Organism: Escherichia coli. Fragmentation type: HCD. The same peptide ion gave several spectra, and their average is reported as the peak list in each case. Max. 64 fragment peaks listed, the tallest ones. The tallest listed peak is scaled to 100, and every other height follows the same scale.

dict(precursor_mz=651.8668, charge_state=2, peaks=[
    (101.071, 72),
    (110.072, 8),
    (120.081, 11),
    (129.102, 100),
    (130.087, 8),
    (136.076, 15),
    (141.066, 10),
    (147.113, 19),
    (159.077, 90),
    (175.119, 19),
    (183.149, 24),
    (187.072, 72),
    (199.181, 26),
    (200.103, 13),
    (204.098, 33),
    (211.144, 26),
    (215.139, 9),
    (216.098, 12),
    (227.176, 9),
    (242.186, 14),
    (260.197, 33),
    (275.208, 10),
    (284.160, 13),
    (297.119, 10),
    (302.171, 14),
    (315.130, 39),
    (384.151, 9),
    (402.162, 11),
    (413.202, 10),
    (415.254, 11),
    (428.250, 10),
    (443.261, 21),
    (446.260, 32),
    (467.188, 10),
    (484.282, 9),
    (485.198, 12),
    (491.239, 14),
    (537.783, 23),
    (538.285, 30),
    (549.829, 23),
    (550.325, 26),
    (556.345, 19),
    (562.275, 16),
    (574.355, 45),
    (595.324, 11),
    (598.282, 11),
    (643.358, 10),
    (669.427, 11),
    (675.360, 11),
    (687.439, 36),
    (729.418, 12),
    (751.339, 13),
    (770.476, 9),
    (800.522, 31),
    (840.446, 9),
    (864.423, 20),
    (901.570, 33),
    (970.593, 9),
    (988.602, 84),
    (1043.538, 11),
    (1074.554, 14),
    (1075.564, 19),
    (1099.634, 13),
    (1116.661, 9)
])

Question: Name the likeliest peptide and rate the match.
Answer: DAQSTLLKGEKL
Conf.: almost certain

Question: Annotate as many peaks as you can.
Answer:
101.07 imm. Q
159.08 a2
187.07 b2
199.18 int. LL-28
200.10 int. AQ
215.14 int. TL
216.10 int. QS
227.18 int. LL
242.19 y2-18
260.20 y2
284.16 int. STL-18
297.12 b3-18
302.17 int. STL
315.13 b3
384.15 b4-18
402.16 b4
415.25 int. STLL
428.25 y4-18
443.26 int. KGEK
446.26 y4
485.20 b5-18
549.83 y10-18^2+
550.33 y10-17^2+
556.35 y5-18
574.36 y5
598.28 b6-18
643.36 prec-17^2+
669.43 y6-18
687.44 y6
800.52 y7
840.45 b8-17
901.57 y8
970.59 y9-18
988.60 y9
1043.54 b10
1099.63 y10-17
1116.66 y10

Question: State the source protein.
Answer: Inducible ornithine decarboxylase (speF, P24169), residues 721 to 732.

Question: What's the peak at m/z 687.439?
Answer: You are looking at y6 at m/z 687.439, which corresponds to the last 6 residues (LKGEKL), charge 1+.

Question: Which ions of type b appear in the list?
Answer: b2, b3, b4 and b10.

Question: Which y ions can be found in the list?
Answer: y2, y4, y5, y6, y7, y8, y9 and y10.